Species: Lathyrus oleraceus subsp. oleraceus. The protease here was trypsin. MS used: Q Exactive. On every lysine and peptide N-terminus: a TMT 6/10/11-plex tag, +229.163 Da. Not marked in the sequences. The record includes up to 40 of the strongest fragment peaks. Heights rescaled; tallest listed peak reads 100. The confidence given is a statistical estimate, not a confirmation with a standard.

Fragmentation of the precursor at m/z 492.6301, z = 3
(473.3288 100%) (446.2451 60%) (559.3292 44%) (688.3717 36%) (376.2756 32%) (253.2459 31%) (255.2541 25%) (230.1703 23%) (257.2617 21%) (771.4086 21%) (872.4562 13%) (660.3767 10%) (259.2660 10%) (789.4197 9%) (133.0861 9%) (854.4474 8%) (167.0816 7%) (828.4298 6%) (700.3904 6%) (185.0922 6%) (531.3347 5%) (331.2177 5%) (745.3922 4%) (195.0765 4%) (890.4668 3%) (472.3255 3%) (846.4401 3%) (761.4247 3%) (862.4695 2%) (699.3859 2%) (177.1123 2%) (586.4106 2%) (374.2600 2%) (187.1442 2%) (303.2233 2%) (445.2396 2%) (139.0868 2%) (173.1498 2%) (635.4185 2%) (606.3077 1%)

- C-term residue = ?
  It is lysine (K).

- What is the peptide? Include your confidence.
  1. TDLETTLPK (prob. 0.99)

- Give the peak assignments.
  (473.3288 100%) [y(2)] (446.2451 60%) [b(2)] (559.3292 44%) [b(3)] (688.3717 36%) [b(4)] (376.2756 32%) [y(1)] (253.2459 31%) [unknown] (255.2541 25%) [unknown] (230.1703 23%) [intact tag] (257.2617 21%) [unknown] (771.4086 21%) [b(5)-H2O] (872.4562 13%) [b(6)-H2O] (660.3767 10%) [a(4)] (259.2660 10%) [unknown] (789.4197 9%) [b(5)] (133.0861 9%) [unknown] (854.4474 8%) [unknown] (167.0816 7%) [unknown] (828.4298 6%) [unknown] (700.3904 6%) [unknown] (185.0922 6%) [unknown] (531.3347 5%) [a(3)] (331.2177 5%) [b(1)] (745.3922 4%) [unknown] (195.0765 4%) [unknown] (890.4668 3%) [b(6)] (472.3255 3%) [unknown] (846.4401 3%) [unknown] (761.4247 3%) [a(5)] (862.4695 2%) [a(6)] (699.3859 2%) [unknown] (177.1123 2%) [unknown] (586.4106 2%) [y(3)] (374.2600 2%) [unknown] (187.1442 2%) [unknown] (303.2233 2%) [a(1)] (445.2396 2%) [unknown] (139.0868 2%) [unknown] (173.1498 2%) [unknown] (635.4185 2%) [unknown] (606.3077 1%) [unknown]

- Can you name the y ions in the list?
  y1, y2 and y3.

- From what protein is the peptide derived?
  Peroxygenase (KIW84_063752, A0A9D4W9R0, Pisum sativum), residues 27 to 35.